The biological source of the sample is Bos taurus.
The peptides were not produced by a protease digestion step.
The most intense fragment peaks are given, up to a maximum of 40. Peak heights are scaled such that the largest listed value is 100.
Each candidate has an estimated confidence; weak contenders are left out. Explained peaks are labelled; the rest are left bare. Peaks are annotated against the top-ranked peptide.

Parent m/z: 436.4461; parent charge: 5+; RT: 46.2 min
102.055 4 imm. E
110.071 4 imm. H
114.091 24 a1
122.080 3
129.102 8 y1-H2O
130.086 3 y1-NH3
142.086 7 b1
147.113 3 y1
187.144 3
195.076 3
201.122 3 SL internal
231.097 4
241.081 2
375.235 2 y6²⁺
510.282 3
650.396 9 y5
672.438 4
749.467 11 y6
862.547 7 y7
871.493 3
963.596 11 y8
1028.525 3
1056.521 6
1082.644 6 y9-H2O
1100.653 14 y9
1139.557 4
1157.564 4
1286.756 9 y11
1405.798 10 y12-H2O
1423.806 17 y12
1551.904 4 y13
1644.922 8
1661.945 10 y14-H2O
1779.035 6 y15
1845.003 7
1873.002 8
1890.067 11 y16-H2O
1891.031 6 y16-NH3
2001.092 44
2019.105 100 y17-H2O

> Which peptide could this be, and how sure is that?
[Acetyl]-VEEVQKHSVHTLVFRSLK - very high, 99%

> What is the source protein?
Pleiotropic regulator 1 (PLRG1, Q2KID6), residues 2 to 19 (other genes whose proteins hold it: 1).

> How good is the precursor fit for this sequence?
We calculate m/z 436.4464, so the error is -0.7 ppm.